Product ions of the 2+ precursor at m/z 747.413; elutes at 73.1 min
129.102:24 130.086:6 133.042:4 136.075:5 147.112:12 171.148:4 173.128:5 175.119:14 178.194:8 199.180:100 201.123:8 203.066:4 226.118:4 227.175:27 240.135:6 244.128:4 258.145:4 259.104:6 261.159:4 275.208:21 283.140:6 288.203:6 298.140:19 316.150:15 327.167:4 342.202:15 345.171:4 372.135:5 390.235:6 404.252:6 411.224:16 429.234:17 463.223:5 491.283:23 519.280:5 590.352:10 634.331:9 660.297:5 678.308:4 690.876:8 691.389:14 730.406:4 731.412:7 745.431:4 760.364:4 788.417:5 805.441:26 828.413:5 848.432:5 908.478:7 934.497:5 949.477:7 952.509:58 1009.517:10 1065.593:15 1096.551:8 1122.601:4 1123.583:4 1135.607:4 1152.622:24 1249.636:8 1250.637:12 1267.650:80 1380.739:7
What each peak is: 147.112 y1, 275.208 y2, 390.235 y3, 491.283 y4, 590.352 y5, 805.441 y7, 952.509 y8, 1065.593 y9, 1152.622 y10, 1267.650 y11, 634.331 y11^2+, 1380.739 y12, 690.876 y12^2+, 227.175 b2, 342.202 b3, 429.234 b4, 129.102 y1-H2O, 130.086 y1-NH3, 788.417 y7-NH3, 934.497 y8-H2O, 1135.607 y10-NH3, 1249.636 y11-H2O, 1250.637 y11-NH3, 411.224 b4-H2O, 199.180 a2, 173.128 internal SL-CO, 201.123 internal SL, 203.066 internal DS, 244.128 internal DK, 261.159 internal LF, 298.140 internal IDS-H2O, 316.150 internal IDS
Putative IDs:
  IIDSLFNTVTDKK [0.99]
Mods: none
Molecular formula: C67H112N16O22
Calculated monoisotopic mass: 1492.8137 Da
Intensity explained: 76%
Backbone bonds with an ion: 11 of 12
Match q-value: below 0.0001
Source protein: UDP-glucose 6-dehydrogenase (UGDH, O60701)
Residues: 318-330
Protein's organism: Homo sapiens
Precursor neutral mass: 1492.811 Da
Order not fixed by the main ion series: N7-T8

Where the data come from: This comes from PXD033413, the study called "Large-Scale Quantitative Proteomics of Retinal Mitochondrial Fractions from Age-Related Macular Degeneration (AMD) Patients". Species sampled: Homo sapiens. The enzyme used for digestion was trypsin. The data come from Orbitrap Fusion Lumos.